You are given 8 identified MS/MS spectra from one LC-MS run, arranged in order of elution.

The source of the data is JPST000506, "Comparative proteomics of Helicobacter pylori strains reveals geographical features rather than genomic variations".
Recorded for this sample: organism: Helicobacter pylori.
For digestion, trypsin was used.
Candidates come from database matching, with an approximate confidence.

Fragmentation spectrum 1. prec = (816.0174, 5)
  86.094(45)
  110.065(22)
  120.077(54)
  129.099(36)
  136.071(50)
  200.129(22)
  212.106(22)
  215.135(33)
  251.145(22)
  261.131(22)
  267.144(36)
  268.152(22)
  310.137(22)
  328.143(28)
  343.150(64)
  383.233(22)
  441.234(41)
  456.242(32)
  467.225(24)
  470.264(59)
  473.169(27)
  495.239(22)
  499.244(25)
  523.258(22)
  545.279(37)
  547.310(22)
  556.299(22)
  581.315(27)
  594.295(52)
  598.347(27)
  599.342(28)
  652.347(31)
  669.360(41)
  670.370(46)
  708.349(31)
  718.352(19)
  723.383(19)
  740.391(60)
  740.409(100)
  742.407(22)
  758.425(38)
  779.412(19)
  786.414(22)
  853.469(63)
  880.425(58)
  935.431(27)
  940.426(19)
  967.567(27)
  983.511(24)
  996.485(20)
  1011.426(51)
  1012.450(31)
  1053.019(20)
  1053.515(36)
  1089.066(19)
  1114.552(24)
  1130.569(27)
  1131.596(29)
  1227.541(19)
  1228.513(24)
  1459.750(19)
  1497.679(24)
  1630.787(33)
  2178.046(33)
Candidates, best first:
  FFLHYGDMTDSSNLIHLIATTKPTEIYNLAAQSHVK [90%]
Intensity explained: 46%
Bonds covered: 15 of 35
Measured neutral mass: 4075.051 Da
Residues the ladder does not order: F1-H4, G6-D7, T9-D10, S11-L17, A19-I26, H34-K36
Marked peaks:
  86.094(45) immonium L/I
  110.065(22) n/a
  120.077(54) a1
  129.099(36) y1-H2O
  136.071(50) n/a
  200.129(22) n/a
  212.106(22) n/a
  215.135(33) n/a
  251.145(22) n/a
  261.131(22) n/a
  267.144(36) a2
  268.152(22) n/a
  310.137(22) n/a
  328.143(28) n/a
  343.150(64) n/a
  383.233(22) y3
  441.234(41) internal-PTEI
  456.242(32) internal-KPTE
  467.225(24) n/a
  470.264(59) y4
  473.169(27) n/a
  495.239(22) n/a
  499.244(25) n/a
  523.258(22) n/a
  545.279(37) b4
  547.310(22) n/a
  556.299(22) n/a
  581.315(27) y5-NH3
  594.295(52) n/a
  598.347(27) y5
  599.342(28) n/a
  652.347(31) y6-NH3
  669.360(41) y6
  670.370(46) n/a
  708.349(31) b5
  718.352(19) n/a
  723.383(19) y7-NH3
  740.391(60) n/a
  740.409(100) y7
  742.407(22) n/a
  758.425(38) n/a
  779.412(19) n/a
  786.414(22) n/a
  853.469(63) y8
  880.425(58) b7
  935.431(27) n/a
  940.426(19) n/a
  967.567(27) y9
  983.511(24) n/a
  996.485(20) b17 2+
  1011.426(51) b8
  1012.450(31) n/a
  1053.019(20) b18 2+
  1053.515(36) b18 2+ M+1
  1089.066(19) n/a
  1114.552(24) n/a
  1130.569(27) y10
  1131.596(29) n/a
  1227.541(19) b10
  1228.513(24) n/a
  1459.750(19) n/a
  1497.679(24) n/a
  1630.787(33) n/a
  2178.046(33) n/a

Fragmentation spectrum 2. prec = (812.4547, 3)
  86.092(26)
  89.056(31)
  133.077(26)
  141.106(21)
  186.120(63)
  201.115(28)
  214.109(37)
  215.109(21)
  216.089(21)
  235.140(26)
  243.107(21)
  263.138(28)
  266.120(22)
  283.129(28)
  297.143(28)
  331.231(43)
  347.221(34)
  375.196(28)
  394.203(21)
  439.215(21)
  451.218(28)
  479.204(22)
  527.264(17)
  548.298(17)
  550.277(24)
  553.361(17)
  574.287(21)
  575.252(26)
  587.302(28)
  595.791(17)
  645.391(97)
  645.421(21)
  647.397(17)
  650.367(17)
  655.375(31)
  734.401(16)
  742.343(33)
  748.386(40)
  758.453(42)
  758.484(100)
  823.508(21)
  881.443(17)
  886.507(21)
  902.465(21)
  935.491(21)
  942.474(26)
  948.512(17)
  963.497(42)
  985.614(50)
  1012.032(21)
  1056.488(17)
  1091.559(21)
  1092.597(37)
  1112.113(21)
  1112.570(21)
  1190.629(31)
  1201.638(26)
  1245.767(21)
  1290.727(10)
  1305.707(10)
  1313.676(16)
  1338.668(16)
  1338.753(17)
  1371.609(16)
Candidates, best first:
  GANTLIAHQGQVFINILGSVALAK [90%]
Intensity explained: 30%
Bonds covered: 8 of 23
From protein: Bifunctional NAD(P)H-hydrate repair enzyme Nnr (nnr, P56176)
Location: 386-409
Protein's organism: Helicobacter pylori
Measured neutral mass: 2434.342 Da
Residues the ladder does not order: G1-N3, T4-G10, F13-I14, N15-I16, G18-A21, L22-K24
Marked peaks:
  86.092(26) n/a
  89.056(31) n/a
  133.077(26) n/a
  141.106(21) n/a
  186.120(63) n/a
  201.115(28) n/a
  214.109(37) n/a
  215.109(21) a3
  216.089(21) n/a
  235.140(26) n/a
  243.107(21) b3
  263.138(28) n/a
  266.120(22) n/a
  283.129(28) n/a
  297.143(28) n/a
  331.231(43) y3
  347.221(34) n/a
  375.196(28) internal-QVF
  394.203(21) n/a
  439.215(21) b5-H2O
  451.218(28) n/a
  479.204(22) n/a
  527.264(17) n/a
  548.298(17) n/a
  550.277(24) n/a
  553.361(17) n/a
  574.287(21) n/a
  575.252(26) n/a
  587.302(28) b12-NH3 2+
  595.791(17) n/a
  645.391(97) y7
  645.421(21) n/a
  647.397(17) n/a
  650.367(17) n/a
  655.375(31) n/a
  734.401(16) n/a
  742.343(33) n/a
  748.386(40) n/a
  758.453(42) n/a
  758.484(100) y8
  823.508(21) n/a
  881.443(17) n/a
  886.507(21) n/a
  902.465(21) n/a
  935.491(21) n/a
  942.474(26) n/a
  948.512(17) n/a
  963.497(42) b10
  985.614(50) y10
  1012.032(21) n/a
  1056.488(17) n/a
  1091.559(21) b11
  1092.597(37) n/a
  1112.113(21) n/a
  1112.570(21) n/a
  1190.629(31) b12
  1201.638(26) n/a
  1245.767(21) y12
  1290.727(10) n/a
  1305.707(10) n/a
  1313.676(16) n/a
  1338.668(16) n/a
  1338.753(17) n/a
  1371.609(16) n/a

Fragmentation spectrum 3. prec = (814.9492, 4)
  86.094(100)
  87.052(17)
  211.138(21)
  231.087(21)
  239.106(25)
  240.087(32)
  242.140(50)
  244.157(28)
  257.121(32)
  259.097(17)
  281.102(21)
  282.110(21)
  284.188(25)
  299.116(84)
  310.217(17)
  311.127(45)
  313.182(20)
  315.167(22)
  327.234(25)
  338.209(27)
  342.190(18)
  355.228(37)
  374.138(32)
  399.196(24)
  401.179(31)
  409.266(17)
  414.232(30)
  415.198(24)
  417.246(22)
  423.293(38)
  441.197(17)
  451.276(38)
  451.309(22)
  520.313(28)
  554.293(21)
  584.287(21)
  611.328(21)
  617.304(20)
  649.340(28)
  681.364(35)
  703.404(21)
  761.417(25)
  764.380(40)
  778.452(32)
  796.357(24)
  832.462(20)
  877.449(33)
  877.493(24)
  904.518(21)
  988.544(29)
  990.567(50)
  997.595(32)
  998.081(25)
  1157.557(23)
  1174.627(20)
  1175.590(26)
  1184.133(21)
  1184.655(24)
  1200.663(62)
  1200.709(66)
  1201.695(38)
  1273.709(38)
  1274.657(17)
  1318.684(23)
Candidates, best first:
  [Gln->pyro-Glu]-QILIQQALGSNNPIVYAHLPIILDETSGKK [90%]
Intensity explained: 36%
Bonds covered: 12 of 29
From protein: Glutamate--tRNA ligase (gltX, A0AB37V0A2)
Location: 203-232
Protein's organism: Helicobacter pylori
Measured neutral mass: 3255.768 Da
Residues the ladder does not order: Q1-L3, Q5-A7, L8-N11, P13-Y16, A17-L19, P20-I21, T26-K30
Marked peaks:
  86.094(100) immonium L/I
  87.052(17) n/a
  211.138(21) n/a
  231.087(21) n/a
  239.106(25) n/a
  240.087(32) n/a
  242.140(50) n/a
  244.157(28) n/a
  257.121(32) n/a
  259.097(17) n/a
  281.102(21) n/a
  282.110(21) n/a
  284.188(25) n/a
  299.116(84) n/a
  310.217(17) a3
  311.127(45) n/a
  313.182(20) n/a
  315.167(22) n/a
  327.234(25) n/a
  338.209(27) b3
  342.190(18) n/a
  355.228(37) n/a
  374.138(32) n/a
  399.196(24) n/a
  401.179(31) n/a
  409.266(17) n/a
  414.232(30) n/a
  415.198(24) n/a
  417.246(22) n/a
  423.293(38) a4
  441.197(17) n/a
  451.276(38) b4
  451.309(22) n/a
  520.313(28) y5
  554.293(21) n/a
  584.287(21) n/a
  611.328(21) n/a
  617.304(20) n/a
  649.340(28) y6
  681.364(35) internal-PIVYAH
  703.404(21) y19 3+
  761.417(25) y14 2+
  764.380(40) y7
  778.452(32) b7
  796.357(24) n/a
  832.462(20) n/a
  877.449(33) y8
  877.493(24) n/a
  904.518(21) n/a
  988.544(29) y18-H2O 2+
  990.567(50) y9
  997.595(32) y18 2+
  998.081(25) y18 2+ M+1
  1157.557(23) n/a
  1174.627(20) y22-H2O 2+
  1175.590(26) n/a
  1184.133(21) n/a
  1184.655(24) n/a
  1200.663(62) y11
  1200.709(66) n/a
  1201.695(38) n/a
  1273.709(38) n/a
  1274.657(17) n/a
  1318.684(23) n/a

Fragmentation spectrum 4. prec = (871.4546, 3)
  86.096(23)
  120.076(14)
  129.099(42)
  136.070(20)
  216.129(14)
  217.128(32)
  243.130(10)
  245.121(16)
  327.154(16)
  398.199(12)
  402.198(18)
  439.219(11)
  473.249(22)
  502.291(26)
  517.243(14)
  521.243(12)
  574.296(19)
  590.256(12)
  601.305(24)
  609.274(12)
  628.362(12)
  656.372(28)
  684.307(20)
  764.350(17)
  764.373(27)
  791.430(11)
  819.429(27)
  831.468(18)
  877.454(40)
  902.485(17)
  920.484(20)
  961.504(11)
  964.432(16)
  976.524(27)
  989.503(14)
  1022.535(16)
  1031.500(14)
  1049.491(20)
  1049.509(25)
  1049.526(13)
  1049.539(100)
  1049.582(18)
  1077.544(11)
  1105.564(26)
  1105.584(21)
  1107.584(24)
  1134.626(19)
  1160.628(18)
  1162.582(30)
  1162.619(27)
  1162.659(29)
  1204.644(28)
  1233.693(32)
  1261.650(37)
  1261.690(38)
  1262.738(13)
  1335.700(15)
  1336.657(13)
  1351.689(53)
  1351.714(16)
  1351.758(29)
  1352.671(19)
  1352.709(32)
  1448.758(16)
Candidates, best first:
  LRESGIYTEIVPFFESIENIQK [90%]
Intensity explained: 34%
Bonds covered: 9 of 21
From protein: GMP synthase [glutamine-hydrolyzing] (guaA, A0AAD1G4B1)
Location: 19-40
Protein's organism: Helicobacter pylori
Measured neutral mass: 2611.342 Da
Residues the ladder does not order: L1-I6, P12-F13, F14-E15, S16-E18, N19-K22
Marked peaks:
  86.096(23) immonium L/I
  120.076(14) n/a
  129.099(42) y1-H2O
  136.070(20) n/a
  216.129(14) n/a
  217.128(32) n/a
  243.130(10) n/a
  245.121(16) n/a
  327.154(16) n/a
  398.199(12) n/a
  402.198(18) n/a
  439.219(11) n/a
  473.249(22) n/a
  502.291(26) y4
  517.243(14) n/a
  521.243(12) internal-PFFE
  574.296(19) n/a
  590.256(12) n/a
  601.305(24) n/a
  609.274(12) n/a
  628.362(12) n/a
  656.372(28) b6
  684.307(20) n/a
  764.350(17) n/a
  764.373(27) n/a
  791.430(11) a7
  819.429(27) b7
  831.468(18) y7
  877.454(40) n/a
  902.485(17) b8-H2O
  920.484(20) b8
  961.504(11) n/a
  964.432(16) n/a
  976.524(27) n/a
  989.503(14) n/a
  1022.535(16) n/a
  1031.500(14) b9-H2O
  1049.491(20) n/a
  1049.509(25) n/a
  1049.526(13) b9
  1049.539(100) n/a
  1049.582(18) n/a
  1077.544(11) n/a
  1105.564(26) n/a
  1105.584(21) n/a
  1107.584(24) y9
  1134.626(19) a10
  1160.628(18) b20-H2O 2+
  1162.582(30) n/a
  1162.619(27) b10
  1162.659(29) n/a
  1204.644(28) n/a
  1233.693(32) a11
  1261.650(37) n/a
  1261.690(38) b11
  1262.738(13) n/a
  1335.700(15) n/a
  1336.657(13) n/a
  1351.689(53) y11
  1351.714(16) n/a
  1351.758(29) n/a
  1352.671(19) y11 M+1
  1352.709(32) n/a
  1448.758(16) n/a

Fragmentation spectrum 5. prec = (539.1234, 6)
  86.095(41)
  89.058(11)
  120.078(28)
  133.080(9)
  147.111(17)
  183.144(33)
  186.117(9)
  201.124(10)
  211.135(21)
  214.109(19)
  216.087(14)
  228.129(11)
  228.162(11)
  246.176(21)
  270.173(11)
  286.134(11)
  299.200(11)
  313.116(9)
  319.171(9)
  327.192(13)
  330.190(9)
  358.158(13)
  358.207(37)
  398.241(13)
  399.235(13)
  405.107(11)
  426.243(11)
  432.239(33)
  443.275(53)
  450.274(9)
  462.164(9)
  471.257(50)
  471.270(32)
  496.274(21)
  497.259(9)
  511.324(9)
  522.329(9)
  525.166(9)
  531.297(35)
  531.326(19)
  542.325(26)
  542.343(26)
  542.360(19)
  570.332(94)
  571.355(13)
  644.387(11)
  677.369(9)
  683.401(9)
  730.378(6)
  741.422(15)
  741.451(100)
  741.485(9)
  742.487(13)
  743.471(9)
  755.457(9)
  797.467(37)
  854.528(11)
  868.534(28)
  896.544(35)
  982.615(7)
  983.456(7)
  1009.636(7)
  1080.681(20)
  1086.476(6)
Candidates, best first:
  RSGGIVIGGVIAPIFFATC[Carbamidomethyl]EDSGALPIVADVK [90%]
Intensity explained: 59%
Bonds covered: 15 of 31
From protein: Aconitate hydratase B (acnB, P56418)
Location: 261-292
Protein's organism: Helicobacter pylori
Measured neutral mass: 3228.697 Da
Residues the ladder does not order: R1-I5, P13-S22, G23-A24, A29-D30
Marked peaks:
  86.095(41) immonium L/I
  89.058(11) n/a
  120.078(28) immonium F
  133.080(9) n/a
  147.111(17) y1
  183.144(33) n/a
  186.117(9) n/a
  201.124(10) n/a
  211.135(21) n/a
  214.109(19) n/a
  216.087(14) n/a
  228.129(11) n/a
  228.162(11) n/a
  246.176(21) y2
  270.173(11) n/a
  286.134(11) n/a
  299.200(11) n/a
  313.116(9) n/a
  319.171(9) n/a
  327.192(13) n/a
  330.190(9) n/a
  358.158(13) n/a
  358.207(37) internal-PIF
  398.241(13) n/a
  399.235(13) b9 2+
  405.107(11) internal-C[Carbamidomethyl]ED
  426.243(11) n/a
  432.239(33) y4
  443.275(53) a5
  450.274(9) n/a
  462.164(9) internal-ATC[Carbamidomethyl]E
  471.257(50) n/a
  471.270(32) b5
  496.274(21) internal-PIVAD
  497.259(9) n/a
  511.324(9) n/a
  522.329(9) n/a
  525.166(9) n/a
  531.297(35) n/a
  531.326(19) y5
  542.325(26) n/a
  542.343(26) a6
  542.360(19) n/a
  570.332(94) b6
  571.355(13) n/a
  644.387(11) y6
  677.369(9) internal-PIFFAT
  683.401(9) b7
  730.378(6) n/a
  741.422(15) n/a
  741.451(100) y7
  741.485(9) n/a
  742.487(13) n/a
  743.471(9) n/a
  755.457(9) n/a
  797.467(37) b9
  854.528(11) y8
  868.534(28) a10
  896.544(35) b10
  982.615(7) y10
  983.456(7) n/a
  1009.636(7) b11
  1080.681(20) b12
  1086.476(6) n/a

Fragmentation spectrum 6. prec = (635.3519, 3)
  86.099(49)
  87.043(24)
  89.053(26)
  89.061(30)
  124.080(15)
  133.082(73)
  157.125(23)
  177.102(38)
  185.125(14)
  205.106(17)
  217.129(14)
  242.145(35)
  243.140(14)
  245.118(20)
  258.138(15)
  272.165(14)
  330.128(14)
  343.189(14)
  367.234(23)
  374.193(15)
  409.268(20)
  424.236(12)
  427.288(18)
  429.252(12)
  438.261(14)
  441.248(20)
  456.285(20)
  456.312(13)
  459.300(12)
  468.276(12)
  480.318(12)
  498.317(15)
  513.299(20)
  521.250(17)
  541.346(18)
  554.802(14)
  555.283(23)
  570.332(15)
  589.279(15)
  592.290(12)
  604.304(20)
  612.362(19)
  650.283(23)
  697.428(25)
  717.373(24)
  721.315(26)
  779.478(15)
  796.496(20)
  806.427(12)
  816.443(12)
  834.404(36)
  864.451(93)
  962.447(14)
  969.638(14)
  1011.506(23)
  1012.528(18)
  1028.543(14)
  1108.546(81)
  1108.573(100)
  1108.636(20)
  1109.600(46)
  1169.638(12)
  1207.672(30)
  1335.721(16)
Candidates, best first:
  ALASLIQVPFFEEALQK [99%]
Intensity explained: 43%
Bonds covered: 10 of 16
From protein: Ribosomal RNA small subunit methyltransferase A (rsmA, A0ABD7CDS3)
Location: 187-203
Protein's organism: Helicobacter pylori
Measured neutral mass: 1903.034 Da
Residues the ladder does not order: A1-L2, A3-S4, A14-K17
Marked peaks:
  86.099(49) immonium L/I
  87.043(24) n/a
  89.053(26) n/a
  89.061(30) n/a
  124.080(15) n/a
  133.082(73) n/a
  157.125(23) n/a
  177.102(38) n/a
  185.125(14) b2
  205.106(17) n/a
  217.129(14) n/a
  242.145(35) n/a
  243.140(14) n/a
  245.118(20) n/a
  258.138(15) y2-NH3
  272.165(14) internal-LAS
  330.128(14) internal-EEA
  343.189(14) b4
  367.234(23) n/a
  374.193(15) n/a
  409.268(20) n/a
  424.236(12) n/a
  427.288(18) n/a
  429.252(12) n/a
  438.261(14) b5-H2O
  441.248(20) n/a
  456.285(20) b5
  456.312(13) n/a
  459.300(12) y4
  468.276(12) n/a
  480.318(12) n/a
  498.317(15) n/a
  513.299(20) n/a
  521.250(17) internal-PFFE
  541.346(18) n/a
  554.802(14) y9 2+
  555.283(23) n/a
  570.332(15) y5-H2O
  589.279(15) n/a
  592.290(12) n/a
  604.304(20) y10 2+
  612.362(19) n/a
  650.283(23) internal-PFFEE
  697.428(25) b7
  717.373(24) y6
  721.315(26) internal-PFFEEA
  779.478(15) b8-NH3
  796.496(20) b8
  806.427(12) n/a
  816.443(12) y14-NH3 2+
  834.404(36) n/a
  864.451(93) y7
  962.447(14) n/a
  969.638(14) n/a
  1011.506(23) y8
  1012.528(18) n/a
  1028.543(14) n/a
  1108.546(81) n/a
  1108.573(100) y9
  1108.636(20) n/a
  1109.600(46) n/a
  1169.638(12) b11-H2O
  1207.672(30) y10
  1335.721(16) y11

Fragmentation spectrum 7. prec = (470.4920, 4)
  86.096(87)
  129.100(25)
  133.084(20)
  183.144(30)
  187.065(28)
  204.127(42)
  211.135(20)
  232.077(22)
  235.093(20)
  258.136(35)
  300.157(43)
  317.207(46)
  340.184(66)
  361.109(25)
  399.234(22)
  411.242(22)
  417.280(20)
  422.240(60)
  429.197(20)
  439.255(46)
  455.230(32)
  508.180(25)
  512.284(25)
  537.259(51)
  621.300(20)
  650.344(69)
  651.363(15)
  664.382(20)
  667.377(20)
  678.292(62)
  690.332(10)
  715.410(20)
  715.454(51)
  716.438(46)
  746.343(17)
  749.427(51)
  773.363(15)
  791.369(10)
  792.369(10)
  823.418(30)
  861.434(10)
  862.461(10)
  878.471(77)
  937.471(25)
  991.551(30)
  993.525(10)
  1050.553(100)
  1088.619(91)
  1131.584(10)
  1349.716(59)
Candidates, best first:
  AC[Carbamidomethyl]EFLGIPLEVLDFQK [99%]
Intensity explained: 50%
Bonds covered: 11 of 15
From protein: tRNA-specific 2-thiouridylase MnmA (mnmA, O25893)
Location: 51-66
Protein's organism: Helicobacter pylori
Measured neutral mass: 1877.939 Da
Residues the ladder does not order: A1-C2, L5-G6, F14-K16
Marked peaks:
  86.096(87) immonium L/I
  129.100(25) y1-H2O
  133.084(20) n/a
  183.144(30) n/a
  187.065(28) n/a
  204.127(42) n/a
  211.135(20) n/a
  232.077(22) b2
  235.093(20) n/a
  258.136(35) y2-NH3
  300.157(43) n/a
  317.207(46) n/a
  340.184(66) internal-PLE
  361.109(25) b3
  399.234(22) n/a
  411.242(22) n/a
  417.280(20) n/a
  422.240(60) y3
  429.197(20) n/a
  439.255(46) internal-PLEV
  455.230(32) n/a
  508.180(25) b4
  512.284(25) n/a
  537.259(51) y4
  621.300(20) n/a
  650.344(69) y5
  651.363(15) n/a
  664.382(20) n/a
  667.377(20) n/a
  678.292(62) b6
  690.332(10) n/a
  715.410(20) n/a
  715.454(51) n/a
  716.438(46) n/a
  746.343(17) n/a
  749.427(51) y6
  773.363(15) b7-H2O
  791.369(10) b7
  792.369(10) b7 M+1
  823.418(30) n/a
  861.434(10) y7-NH3
  862.461(10) n/a
  878.471(77) y7
  937.471(25) n/a
  991.551(30) y8
  993.525(10) n/a
  1050.553(100) n/a
  1088.619(91) y9
  1131.584(10) n/a
  1349.716(59) n/a

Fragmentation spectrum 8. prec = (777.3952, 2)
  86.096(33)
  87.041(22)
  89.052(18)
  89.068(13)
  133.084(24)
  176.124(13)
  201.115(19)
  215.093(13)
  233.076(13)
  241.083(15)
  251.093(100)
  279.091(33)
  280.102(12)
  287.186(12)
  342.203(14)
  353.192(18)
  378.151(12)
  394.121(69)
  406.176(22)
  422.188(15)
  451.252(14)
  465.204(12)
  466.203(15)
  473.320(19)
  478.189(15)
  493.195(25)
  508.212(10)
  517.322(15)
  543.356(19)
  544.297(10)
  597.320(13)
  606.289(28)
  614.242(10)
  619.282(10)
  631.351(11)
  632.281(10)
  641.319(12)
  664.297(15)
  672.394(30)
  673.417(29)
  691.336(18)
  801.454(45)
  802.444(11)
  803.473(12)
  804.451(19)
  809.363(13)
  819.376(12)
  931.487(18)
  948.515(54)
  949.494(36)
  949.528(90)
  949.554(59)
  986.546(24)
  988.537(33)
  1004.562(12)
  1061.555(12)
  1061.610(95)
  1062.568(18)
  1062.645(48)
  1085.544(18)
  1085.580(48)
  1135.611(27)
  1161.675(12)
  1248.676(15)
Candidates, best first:
  DYDVLFEEAIALR [99%]
Intensity explained: 38%
Bonds covered: 7 of 12
From protein: Alkyl hydroperoxide reductase C (ahpC, P21762)
Location: 112-124
Protein's organism: Helicobacter pylori
Measured neutral mass: 1552.776 Da
Residues the ladder does not order: D1-Y2, A9-R13
Marked peaks:
  86.096(33) immonium L/I
  87.041(22) n/a
  89.052(18) n/a
  89.068(13) n/a
  133.084(24) n/a
  176.124(13) n/a
  201.115(19) n/a
  215.093(13) n/a
  233.076(13) n/a
  241.083(15) n/a
  251.093(100) a2
  279.091(33) b2
  280.102(12) n/a
  287.186(12) n/a
  342.203(14) y3-NH3
  353.192(18) n/a
  378.151(12) n/a
  394.121(69) b3
  406.176(22) n/a
  422.188(15) n/a
  451.252(14) n/a
  465.204(12) a4
  466.203(15) n/a
  473.320(19) n/a
  478.189(15) n/a
  493.195(25) b4
  508.212(10) n/a
  517.322(15) n/a
  543.356(19) y5
  544.297(10) n/a
  597.320(13) n/a
  606.289(28) b5
  614.242(10) n/a
  619.282(10) n/a
  631.351(11) n/a
  632.281(10) n/a
  641.319(12) n/a
  664.297(15) n/a
  672.394(30) y6
  673.417(29) n/a
  691.336(18) n/a
  801.454(45) y7
  802.444(11) y7 M+1
  803.473(12) n/a
  804.451(19) n/a
  809.363(13) n/a
  819.376(12) n/a
  931.487(18) y8-NH3
  948.515(54) y8
  949.494(36) n/a
  949.528(90) n/a
  949.554(59) n/a
  986.546(24) n/a
  988.537(33) n/a
  1004.562(12) n/a
  1061.555(12) n/a
  1061.610(95) y9
  1062.568(18) n/a
  1062.645(48) n/a
  1085.544(18) n/a
  1085.580(48) n/a
  1135.611(27) n/a
  1161.675(12) n/a
  1248.676(15) n/a